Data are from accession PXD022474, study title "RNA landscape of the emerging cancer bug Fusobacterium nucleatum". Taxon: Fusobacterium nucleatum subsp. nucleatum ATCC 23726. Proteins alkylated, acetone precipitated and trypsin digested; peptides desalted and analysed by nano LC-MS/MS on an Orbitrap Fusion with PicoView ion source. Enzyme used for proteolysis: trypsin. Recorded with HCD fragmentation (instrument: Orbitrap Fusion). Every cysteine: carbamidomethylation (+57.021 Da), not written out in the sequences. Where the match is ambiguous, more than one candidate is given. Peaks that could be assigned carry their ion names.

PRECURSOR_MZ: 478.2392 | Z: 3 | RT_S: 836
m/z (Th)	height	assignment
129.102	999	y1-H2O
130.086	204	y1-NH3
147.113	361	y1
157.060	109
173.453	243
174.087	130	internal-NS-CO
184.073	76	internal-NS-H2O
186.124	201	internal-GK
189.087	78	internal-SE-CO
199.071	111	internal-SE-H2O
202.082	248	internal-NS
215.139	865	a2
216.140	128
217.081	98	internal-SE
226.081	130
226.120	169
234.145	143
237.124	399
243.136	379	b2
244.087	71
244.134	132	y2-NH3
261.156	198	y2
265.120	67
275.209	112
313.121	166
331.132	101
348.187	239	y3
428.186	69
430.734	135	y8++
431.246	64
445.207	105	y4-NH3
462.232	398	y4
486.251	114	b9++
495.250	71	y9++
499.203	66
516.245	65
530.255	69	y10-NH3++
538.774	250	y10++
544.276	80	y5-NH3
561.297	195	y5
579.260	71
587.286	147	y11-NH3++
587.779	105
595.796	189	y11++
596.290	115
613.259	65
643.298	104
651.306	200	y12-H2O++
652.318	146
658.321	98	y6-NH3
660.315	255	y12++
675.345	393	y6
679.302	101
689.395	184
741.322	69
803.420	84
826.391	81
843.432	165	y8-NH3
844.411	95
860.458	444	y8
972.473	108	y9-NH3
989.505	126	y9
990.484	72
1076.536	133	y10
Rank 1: IENSEGKNVNSNK
Conf.: very strong, 99%
Precursor error: +0.3 ppm; Bond coverage: 11 of 12; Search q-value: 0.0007; Measured neutral mass: 1431.696 Da; Order not shown by the fragments: G6-K7